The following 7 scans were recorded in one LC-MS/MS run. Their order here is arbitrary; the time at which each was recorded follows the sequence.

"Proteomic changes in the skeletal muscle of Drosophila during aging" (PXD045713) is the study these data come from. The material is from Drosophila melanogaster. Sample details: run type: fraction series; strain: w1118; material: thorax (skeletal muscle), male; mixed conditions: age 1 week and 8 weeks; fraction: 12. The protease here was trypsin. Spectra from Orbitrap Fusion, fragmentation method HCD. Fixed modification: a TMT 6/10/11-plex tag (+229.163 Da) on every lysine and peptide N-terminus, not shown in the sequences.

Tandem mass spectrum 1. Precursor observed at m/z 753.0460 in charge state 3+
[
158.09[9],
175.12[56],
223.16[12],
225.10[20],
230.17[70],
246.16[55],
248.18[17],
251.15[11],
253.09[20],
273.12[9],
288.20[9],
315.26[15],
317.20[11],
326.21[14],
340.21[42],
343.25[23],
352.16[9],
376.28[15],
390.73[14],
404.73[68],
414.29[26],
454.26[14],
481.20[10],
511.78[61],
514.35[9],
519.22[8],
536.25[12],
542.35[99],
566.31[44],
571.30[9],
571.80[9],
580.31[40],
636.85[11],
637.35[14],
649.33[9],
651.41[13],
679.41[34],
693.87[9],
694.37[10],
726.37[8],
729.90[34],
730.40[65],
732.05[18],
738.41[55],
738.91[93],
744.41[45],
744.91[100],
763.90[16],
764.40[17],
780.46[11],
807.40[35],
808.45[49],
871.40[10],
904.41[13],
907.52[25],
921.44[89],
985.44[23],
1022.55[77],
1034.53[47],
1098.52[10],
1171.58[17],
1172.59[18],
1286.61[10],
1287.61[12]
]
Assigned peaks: 175.12 y1 +R, 871.40 y7, 985.44 y8 +N, 1098.52 y9 +L, 343.25 b1 +I, 414.29 b2 +A, 542.35 b3 +Q, 679.41 b4 +H, 340.21 b4++, 808.45 b5 +E, 404.73 b5++, 907.52 b6 +V, 454.26 b6++, 1022.55 b7 +D, 511.78 b7++, 580.31 b8++ +H, 636.85 b9++ +L, 693.87 b10++ +N, 158.09 y1-NH3, 273.12 y2-NH3, 536.25 y4-CH4SO, 649.33 y5-CH4SO, 807.40 y7-CH4SO, 921.44 y8-CH4SO, 1034.53 y9-CH4SO, 1171.58 y10-CH4SO, 1286.61 y11-CH4SO, 571.30 b8-H2O++, 763.90 b12-H2O++, 315.26 a1, 514.35 a3, 651.41 a4, 780.46 a5, 223.16 internal-HL-CO, 225.10 internal-DH-CO, 251.15 internal-HL, 253.09 internal-DH, 352.16 internal-VDH, 481.20 internal-HEVD, 230.17 tag ion, 571.80 b8-H2O++ 13C, 637.35 b9++ 13C, 694.37 b10++ 13C, 764.40 b12-H2O++ 13C, 1172.59 y10-CH4SO 13C, 1287.61 y11-CH4SO 13C
Matches:
- IAQHEVDHLNGTIYM[+15.9949]DR (99%)
RT (min): 39.8

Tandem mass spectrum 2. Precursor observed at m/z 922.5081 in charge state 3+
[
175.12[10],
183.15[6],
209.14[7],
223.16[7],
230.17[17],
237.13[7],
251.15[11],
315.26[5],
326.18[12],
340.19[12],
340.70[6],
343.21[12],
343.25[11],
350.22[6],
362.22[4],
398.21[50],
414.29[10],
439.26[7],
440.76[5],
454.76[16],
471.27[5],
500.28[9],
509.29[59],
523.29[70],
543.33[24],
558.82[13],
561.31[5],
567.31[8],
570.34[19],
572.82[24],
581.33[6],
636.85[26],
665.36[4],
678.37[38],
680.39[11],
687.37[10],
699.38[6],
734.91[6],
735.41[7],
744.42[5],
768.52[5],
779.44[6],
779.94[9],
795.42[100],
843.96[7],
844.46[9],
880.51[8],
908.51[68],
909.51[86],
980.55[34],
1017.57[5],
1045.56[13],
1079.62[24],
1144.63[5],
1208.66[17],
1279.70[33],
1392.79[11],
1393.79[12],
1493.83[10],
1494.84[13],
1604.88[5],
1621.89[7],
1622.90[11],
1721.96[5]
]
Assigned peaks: 175.12 y1 +R, 343.21 y3 +PA, 471.27 y4 +Q, 570.34 y5 +V, 699.38 y6 +E, 909.51 y8 +PI, 980.55 y9 +A, 1079.62 y10 +V, 1208.66 y11 +E, 1279.70 y12 +A, 1392.79 y13 +I, 1493.83 y14 +T, 1621.89 y15 +Q, 343.25 b1 +L, 414.29 b2 +A, 543.33 b3 +E, 680.39 b4 +H, 340.70 b4++, 795.42 b5 +D, 398.21 b5++, 908.51 b6 +L, 454.76 b6++, 1045.56 b7 +H, 523.29 b7++, 1144.63 b8 +V, 572.82 b8++, 636.85 b9++ +Q, 687.37 b10++ +T, 779.44 b12++ +IA, 843.96 b13++ +E, 326.18 y3-NH3, 1604.88 y15-NH3, 678.37 b10-H2O++, 734.91 b11-H2O++, 315.26 a1, 880.51 a6, 1017.57 a7, 209.14 internal-HV-CO, 223.16 internal-LH-CO, 237.13 internal-HV, 251.15 internal-LH, 340.19 internal-PIE, 350.22 internal-LHV, 439.26 internal-PIEV, 567.31 internal-PIEVQ, 230.17 tag ion, 735.41 b11-H2O++ 13C, 779.94 b12++ 13C, 844.46 b13++ 13C, 1393.79 y13 13C, 1494.84 y14 13C, 1622.90 y15 13C
Matches:
- LAEHDLHVQTIAEVAPIEVQPAR (99%)
RT (min): 81.7

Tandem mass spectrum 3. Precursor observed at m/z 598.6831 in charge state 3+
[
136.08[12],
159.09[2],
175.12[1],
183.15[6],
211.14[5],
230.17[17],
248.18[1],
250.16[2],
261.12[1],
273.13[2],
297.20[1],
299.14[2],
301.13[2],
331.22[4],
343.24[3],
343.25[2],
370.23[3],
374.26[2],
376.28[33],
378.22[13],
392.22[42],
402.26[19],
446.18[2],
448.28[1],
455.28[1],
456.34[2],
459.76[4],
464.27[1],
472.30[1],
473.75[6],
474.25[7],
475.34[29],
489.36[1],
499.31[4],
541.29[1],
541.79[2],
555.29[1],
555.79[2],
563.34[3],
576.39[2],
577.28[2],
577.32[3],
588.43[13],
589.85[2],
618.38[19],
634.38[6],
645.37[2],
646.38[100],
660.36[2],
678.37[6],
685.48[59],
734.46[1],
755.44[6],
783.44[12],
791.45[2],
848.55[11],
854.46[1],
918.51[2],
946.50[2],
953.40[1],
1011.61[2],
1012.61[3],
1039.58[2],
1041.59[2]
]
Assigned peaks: 376.28 y1 +K, 475.34 y2 +V, 588.43 y3 +L, 685.48 y4 +P, 343.24 y4++, 848.55 y5 +Y, 1011.61 y6 +Y, 331.22 b1 +T, 402.26 b2 +A, 499.31 b3 +P, 646.38 b4 +F, 783.44 b5 +H, 392.22 b5++, 946.50 b6 +Y, 473.75 b6++, 555.29 b7++ +Y, 660.36 b9++ +PL, 374.26 a2, 618.38 a4, 755.44 a5, 918.51 a6, 183.15 internal-PL-CO, 211.14 internal-PL, 261.12 internal-YP, 273.13 internal-HY-CO, 301.13 internal-HY, 136.08 immonium Y, 230.17 tag ion, 474.25 b6++ 13C, 1012.61 y6 13C
Matches:
- TAPFHYYPLVK (99%)
RT (min): 79.0

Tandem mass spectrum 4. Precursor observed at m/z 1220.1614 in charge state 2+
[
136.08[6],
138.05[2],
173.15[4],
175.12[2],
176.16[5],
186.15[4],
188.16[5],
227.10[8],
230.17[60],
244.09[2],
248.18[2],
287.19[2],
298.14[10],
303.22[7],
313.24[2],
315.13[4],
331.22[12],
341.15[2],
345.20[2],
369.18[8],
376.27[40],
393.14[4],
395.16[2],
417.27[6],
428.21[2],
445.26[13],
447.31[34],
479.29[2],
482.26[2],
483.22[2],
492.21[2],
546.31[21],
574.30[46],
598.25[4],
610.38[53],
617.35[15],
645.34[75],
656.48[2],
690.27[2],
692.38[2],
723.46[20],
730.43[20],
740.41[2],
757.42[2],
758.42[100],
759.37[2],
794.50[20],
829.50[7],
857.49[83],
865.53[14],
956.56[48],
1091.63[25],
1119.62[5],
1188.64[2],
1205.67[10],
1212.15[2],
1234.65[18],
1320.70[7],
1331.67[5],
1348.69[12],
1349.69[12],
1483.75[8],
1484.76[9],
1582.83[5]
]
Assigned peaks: 376.27 y1 +K, 447.31 y2 +A, 610.38 y3 +Y, 723.46 y4 +I, 794.50 y5 +A, 865.53 y6 +A, 1091.63 y8 +PE, 1205.67 y9 +N, 1320.70 y10 +D, 1483.75 y11 +Y, 1582.83 y12 +V, 331.22 b1 +T, 445.26 b2 +N, 574.30 b3 +E, 645.34 b4 +A, 758.42 b5 +L, 857.49 b6 +V, 956.56 b7 +V, 1119.62 b8 +Y, 1234.65 b9 +D, 1348.69 b10 +N, 1188.64 y9-NH3, 740.41 b5-H2O, 1331.67 b10-NH3, 303.22 a1, 417.27 a2, 546.31 a3, 617.35 a4, 730.43 a5, 829.50 a6, 227.10 internal-PE, 244.09 internal-NE, 298.14 internal-PEA, 315.13 internal-NEA, 341.15 internal-NPE, 369.18 internal-PEAA, 393.14 internal-YDN, 428.21 internal-NEAL, 482.26 internal-PEAAI, 492.21 internal-VYDN, 136.08 immonium Y, 230.17 tag ion, 1349.69 b10 13C, 1484.76 y11 13C
Matches:
- TNEALVVYDNPEAAIYAK (99%)
RT (min): 93.8

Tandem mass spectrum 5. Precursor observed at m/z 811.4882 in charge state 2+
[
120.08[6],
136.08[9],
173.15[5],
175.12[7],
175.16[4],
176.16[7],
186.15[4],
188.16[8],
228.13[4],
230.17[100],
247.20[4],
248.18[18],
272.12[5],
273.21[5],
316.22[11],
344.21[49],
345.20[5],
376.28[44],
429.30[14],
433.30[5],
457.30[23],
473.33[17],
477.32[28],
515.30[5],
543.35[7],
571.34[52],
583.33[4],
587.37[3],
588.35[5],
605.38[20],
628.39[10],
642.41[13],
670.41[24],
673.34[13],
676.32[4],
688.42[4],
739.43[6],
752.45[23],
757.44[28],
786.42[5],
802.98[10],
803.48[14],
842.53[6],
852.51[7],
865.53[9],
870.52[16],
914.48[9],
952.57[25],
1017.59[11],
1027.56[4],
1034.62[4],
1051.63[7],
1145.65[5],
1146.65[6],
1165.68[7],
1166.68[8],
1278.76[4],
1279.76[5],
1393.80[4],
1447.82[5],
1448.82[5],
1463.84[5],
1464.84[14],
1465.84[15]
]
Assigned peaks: 376.28 y1 +K, 477.32 y2 +T, 605.38 y3 +Q, 752.45 y4 +F, 865.53 y5 +L, 952.57 y6 +S, 1051.63 y7 +V, 1165.68 y8 +N, 1278.76 y9 +L, 344.21 b1 +N, 457.30 b2 +L, 571.34 b3 +N, 670.41 b4 +V, 757.44 b5 +S, 870.52 b6 +L, 1017.59 b7 +F, 1145.65 b8 +Q, 587.37 y3-H2O, 588.35 y3-NH3, 739.43 b5-H2O, 852.51 b6-H2O, 316.22 a1, 429.30 a2, 543.35 a3, 642.41 a4, 842.53 a6, 802.98 p-NH3++, 228.13 internal-LN, 120.08 immonium F, 230.17 tag ion, 803.48 p-NH3++ 13C, 1146.65 b8 13C, 1166.68 y8 13C, 1279.76 y9 13C
Matches:
- NLNVSLFQTK (99%)
RT (min): 89.4

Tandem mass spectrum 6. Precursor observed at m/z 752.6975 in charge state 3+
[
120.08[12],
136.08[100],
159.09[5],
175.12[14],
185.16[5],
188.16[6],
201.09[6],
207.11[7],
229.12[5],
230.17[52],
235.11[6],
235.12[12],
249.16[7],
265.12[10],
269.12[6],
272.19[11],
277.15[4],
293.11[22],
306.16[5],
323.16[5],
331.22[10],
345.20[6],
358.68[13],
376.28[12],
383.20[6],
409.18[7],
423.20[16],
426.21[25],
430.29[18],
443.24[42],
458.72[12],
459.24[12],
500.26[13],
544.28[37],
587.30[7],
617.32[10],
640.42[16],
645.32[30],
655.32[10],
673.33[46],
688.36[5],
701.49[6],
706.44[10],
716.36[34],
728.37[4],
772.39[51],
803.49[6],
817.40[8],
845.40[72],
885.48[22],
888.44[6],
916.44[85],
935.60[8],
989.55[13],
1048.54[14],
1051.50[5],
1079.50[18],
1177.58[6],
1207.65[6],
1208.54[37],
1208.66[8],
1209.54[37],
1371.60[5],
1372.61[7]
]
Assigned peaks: 175.12 y1 +R, 443.24 y4 +PGN, 544.28 y5 +T, 673.33 y6 +E, 772.39 y7 +V, 885.48 y8 +L, 1048.54 y9 +Y, 1177.58 y10 +E, 345.20 b1 +D, 459.24 b2 +N, 645.32 b3 +W, 716.36 b4 +A, 845.40 b5 +E, 916.44 b6 +A, 1079.50 b7 +Y, 1208.54 b8 +E, 1371.60 b9 +Y, 426.21 y4-NH3, 655.32 y6-H2O, 617.32 a3, 688.36 a4, 817.40 a5, 888.44 a6, 1051.50 a7, 201.09 internal-AE, 207.11 internal-AY-CO, 229.12 internal-VE, 235.11 internal-AY, 249.16 internal-YL-CO, 265.12 internal-YE-CO, 269.12 internal-PGN, 277.15 internal-YL, 293.11 internal-YE, 136.08 immonium Y, 159.09 immonium W, 230.17 tag ion, 1209.54 b8 13C, 1372.61 b9 13C
Matches:
- DNWAEAYEYLVETPGNR (99%)
RT (min): 105.1

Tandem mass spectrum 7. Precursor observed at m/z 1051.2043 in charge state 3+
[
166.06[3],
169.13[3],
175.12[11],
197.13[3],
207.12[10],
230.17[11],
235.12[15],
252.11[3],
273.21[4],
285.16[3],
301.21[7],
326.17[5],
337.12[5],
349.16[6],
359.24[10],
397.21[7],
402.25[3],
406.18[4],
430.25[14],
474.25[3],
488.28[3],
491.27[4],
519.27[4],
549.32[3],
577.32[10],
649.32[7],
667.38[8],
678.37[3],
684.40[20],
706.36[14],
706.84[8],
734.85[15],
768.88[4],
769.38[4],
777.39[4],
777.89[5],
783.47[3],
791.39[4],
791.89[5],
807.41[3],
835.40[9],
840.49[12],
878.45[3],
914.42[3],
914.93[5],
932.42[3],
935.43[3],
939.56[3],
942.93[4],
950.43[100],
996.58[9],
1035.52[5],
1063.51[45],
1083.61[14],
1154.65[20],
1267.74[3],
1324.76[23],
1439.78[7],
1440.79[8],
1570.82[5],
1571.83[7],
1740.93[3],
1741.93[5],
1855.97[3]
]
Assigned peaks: 175.12 y1 +R, 359.24 y3 +AL, 488.28 y4 +E, 684.40 y6 +PV, 783.47 y7 +V, 840.49 y8 +G, 939.56 y9 +V, 996.58 y10 +G, 1083.61 y11 +S, 1154.65 y12 +A, 1267.74 y13 +I, 1324.76 y14 +G, 1439.78 y15 +D, 1570.82 y16 +M, 1740.93 y18 +GL, 301.21 b1 +A, 430.25 b2 +E, 577.32 b3 +F, 706.36 b4 +E, 835.40 b5 +E, 950.43 b6 +D, 1063.51 b7 +L, 649.32 b9++ +PH, 734.85 b11++ +NG, 791.39 b12++ +L, 914.42 b14++ +MD, 942.93 b15++ +G, 667.38 y6-NH3, 932.42 b6-H2O, 273.21 a1, 402.25 a2, 549.32 a3, 678.37 a4, 807.41 a5, 1035.52 a7, 169.13 internal-VP-CO, 197.13 internal-VP, 207.12 internal-PH-CO, 235.12 internal-PH, 252.11 internal-HN, 285.16 internal-NGL, 326.17 internal-DLP, 349.16 internal-PHN, 397.21 internal-PVEA, 406.18 internal-PHNG, 519.27 internal-PHNGL, 230.17 tag ion, 791.89 b12++ 13C, 914.93 b14++ 13C, 1440.79 y15 13C, 1571.83 y16 13C, 1741.93 y18 13C
Matches:
- AEFEEDLPHNGLMDGIASGVGVPVEALR (99%)
RT (min): 117.3